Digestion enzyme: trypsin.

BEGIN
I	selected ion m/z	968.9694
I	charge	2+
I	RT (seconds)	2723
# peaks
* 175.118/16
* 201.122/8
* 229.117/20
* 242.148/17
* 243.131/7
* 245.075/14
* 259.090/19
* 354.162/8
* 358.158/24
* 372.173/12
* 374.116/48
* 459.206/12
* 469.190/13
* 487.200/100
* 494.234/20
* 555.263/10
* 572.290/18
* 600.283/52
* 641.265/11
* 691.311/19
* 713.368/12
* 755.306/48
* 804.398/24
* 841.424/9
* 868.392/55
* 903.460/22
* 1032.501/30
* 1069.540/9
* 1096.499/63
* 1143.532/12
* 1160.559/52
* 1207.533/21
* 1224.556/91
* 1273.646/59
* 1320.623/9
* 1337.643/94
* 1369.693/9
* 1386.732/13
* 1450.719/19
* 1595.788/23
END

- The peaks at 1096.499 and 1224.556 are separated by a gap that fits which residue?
  The peaks are 128.057 apart, matching glutamine (Q) with residue mass 128.059.

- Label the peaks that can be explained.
  y1 (175.118); y4 (494.234); y5 (641.265); y6 (755.306); y7 (868.392); y9 (1096.499); y10 (1224.556); y11 (1337.643); y12 (1450.719); b2 (229.117); b3 (358.158); b4 (487.200); b5 (600.283); b6 (713.368); b7 (841.424); b9 (1069.540); y6-CH4SO (691.311); y7-CH4SO (804.398); y8-CH4SO (903.460); y9-CH4SO (1032.501); y10-CH4SO (1160.559); y10-NH3 (1207.533); y11-CH4SO (1273.646); y11-NH3 (1320.623); y12-CH4SO (1386.732); b4-H2O (469.190); a2 (201.122); a4 (459.206); a5 (572.290); internal LQ (242.148); internal EI (243.131); internal DE (245.075); internal EE (259.090); internal EEI-H2O (354.162); internal EEI (372.173); internal DEE (374.116)

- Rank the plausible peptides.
  IDEEILQEVINM[Oxidation]GFDR, 99%

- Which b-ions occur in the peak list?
  b2, b3, b4, b5, b6, b7 and b9.